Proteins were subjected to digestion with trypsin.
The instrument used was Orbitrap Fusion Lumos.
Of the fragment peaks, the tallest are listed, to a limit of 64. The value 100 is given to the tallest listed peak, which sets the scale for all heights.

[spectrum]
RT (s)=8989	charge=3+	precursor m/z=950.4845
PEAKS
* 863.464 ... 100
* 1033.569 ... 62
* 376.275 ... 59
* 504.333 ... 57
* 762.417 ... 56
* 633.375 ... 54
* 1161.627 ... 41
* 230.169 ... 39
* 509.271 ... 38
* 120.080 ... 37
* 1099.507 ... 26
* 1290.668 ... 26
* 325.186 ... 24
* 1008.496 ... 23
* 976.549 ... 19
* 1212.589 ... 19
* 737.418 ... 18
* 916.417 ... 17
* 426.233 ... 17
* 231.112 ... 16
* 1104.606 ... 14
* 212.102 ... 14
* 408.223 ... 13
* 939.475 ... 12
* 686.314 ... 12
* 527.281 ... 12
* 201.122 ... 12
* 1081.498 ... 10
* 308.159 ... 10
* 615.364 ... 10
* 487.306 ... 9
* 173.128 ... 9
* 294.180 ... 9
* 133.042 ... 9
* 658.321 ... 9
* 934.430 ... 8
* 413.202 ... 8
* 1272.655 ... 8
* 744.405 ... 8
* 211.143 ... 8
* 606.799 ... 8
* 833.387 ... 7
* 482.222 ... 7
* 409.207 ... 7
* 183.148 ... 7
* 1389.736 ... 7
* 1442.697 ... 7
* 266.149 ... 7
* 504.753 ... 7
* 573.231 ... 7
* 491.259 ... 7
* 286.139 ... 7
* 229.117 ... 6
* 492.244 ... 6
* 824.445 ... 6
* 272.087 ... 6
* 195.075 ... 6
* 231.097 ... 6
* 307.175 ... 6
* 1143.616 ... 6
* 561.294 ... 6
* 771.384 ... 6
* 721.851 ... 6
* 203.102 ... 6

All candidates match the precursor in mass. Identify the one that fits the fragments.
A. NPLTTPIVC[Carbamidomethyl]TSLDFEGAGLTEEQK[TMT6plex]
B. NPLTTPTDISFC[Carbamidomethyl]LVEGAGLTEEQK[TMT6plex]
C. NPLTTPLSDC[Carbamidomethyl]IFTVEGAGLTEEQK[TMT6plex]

(C)

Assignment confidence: very strong
Peaks accounted for: 120.080 [immonium F]; 133.042 [immonium C(cam)]; 173.128 [LS-CO internal]; 183.148 [PL-CO internal]; 195.075 [b2-NH3]; 201.122 [LS internal]; 203.102 [TT internal]; 211.143 [PL internal]; 212.102 [b2]; 229.117 [VE internal]; 230.169 [cleaved tag]; 231.097 [TE internal]; 286.139 [VEG internal]; 307.175 [b3-H2O]; 308.159 [b3-NH3]; 325.186 [b3]; 376.275 [y1]; 408.223 [b4-H2O]; 409.207 [b4-NH3]; 413.202 [PLSD internal]; 426.233 [b4]; 487.306 [y2-NH3]; 504.333 [y2]; 509.271 [b5-H2O]; 527.281 [b5]; 573.231 [PLSDC[Carbamidomethyl] internal]; 615.364 [y3-H2O]; 633.375 [y3]; 686.314 [PLSDC[Carbamidomethyl]I internal]; 737.418 [b7]; 744.405 [y4-H2O]; 762.417 [y4]; 824.445 [b8]; 863.464 [y5]; 939.475 [b9]; 976.549 [y6]; 1033.569 [y7]; 1081.498 [b10-H2O]; 1099.507 [b10]; 1104.606 [y8]; 1143.616 [y9-H2O]; 1161.627 [y9]; 1212.589 [b11]; 1272.655 [y10-H2O]; 1290.668 [y10]; 1389.736 [y11]; 1442.697 [b13-H2O]